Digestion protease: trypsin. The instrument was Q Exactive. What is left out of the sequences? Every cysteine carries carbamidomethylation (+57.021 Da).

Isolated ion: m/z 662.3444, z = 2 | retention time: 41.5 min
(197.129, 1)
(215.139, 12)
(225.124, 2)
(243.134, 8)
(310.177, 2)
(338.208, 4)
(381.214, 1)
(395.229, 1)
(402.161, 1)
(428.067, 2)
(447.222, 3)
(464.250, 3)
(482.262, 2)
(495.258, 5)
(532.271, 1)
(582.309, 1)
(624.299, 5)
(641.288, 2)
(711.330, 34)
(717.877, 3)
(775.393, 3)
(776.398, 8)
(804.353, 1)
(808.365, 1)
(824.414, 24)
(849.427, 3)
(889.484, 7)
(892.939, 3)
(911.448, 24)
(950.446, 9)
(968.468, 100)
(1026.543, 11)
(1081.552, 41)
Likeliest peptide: ELLGSLSENAYK
How sure: confident, 99%
Molecular formula: C58H94N14O21
Bond coverage: 9 of 11
Residues whose order the peaks leave open: E1-L2, Y11-K12
Annotated peaks: 968.47 = y9 | 1081.55 = y10 | 711.33 = y6 | 824.41 = y7 | 911.45 = y8 | 215.14 = a2 | 243.13 = b2 | 495.26 = y4 | 624.30 = y5 | 338.21 = b3-H2O | 447.22 = y8-H2O^2 | 310.18 = y2 | 225.12 = b2-H2O | 482.26 = b5-H2O | 381.21 = y3 | 532.27 = y10-H2O^2 | 402.16 = int. SENA | 395.23 = b4-H2O